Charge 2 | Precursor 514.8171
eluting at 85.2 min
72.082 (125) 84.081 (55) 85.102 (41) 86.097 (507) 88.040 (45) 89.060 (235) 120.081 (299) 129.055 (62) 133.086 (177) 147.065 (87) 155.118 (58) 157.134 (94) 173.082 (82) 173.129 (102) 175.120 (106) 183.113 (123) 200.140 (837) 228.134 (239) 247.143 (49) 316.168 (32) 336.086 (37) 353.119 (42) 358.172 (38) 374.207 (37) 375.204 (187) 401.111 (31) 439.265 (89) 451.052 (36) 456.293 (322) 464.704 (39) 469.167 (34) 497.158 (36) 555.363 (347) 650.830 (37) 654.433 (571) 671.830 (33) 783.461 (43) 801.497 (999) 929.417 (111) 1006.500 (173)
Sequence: NLFVVPALR
ID confidence: 99%
Molecular formula: C49H81N13O11
Precursor mass error: +1.7 ppm
Share of listed intensity explained: 71%
Backbone bonds with an ion: 5 of 8
From protein: Gephyrin (GPHN, Q9NQX3)
Location: 636-644
Taxon: Homo sapiens
Order not fixed by the main ion series: N1-L2, P6-L8
Interpreted peaks:
801.497 → y7
200.140 → a2
654.433 → y6
86.097 → immonium L/I
555.363 → y5
456.293 → y4
120.081 → immonium F
228.134 → b2
375.204 → b3
72.082 → immonium V
175.120 → y1
439.265 → y4-NH3
247.143 → int. FV

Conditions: This one is from Homo sapiens. The analysis was done without digesting the sample with a protease. Analysis was carried out on orbitrap.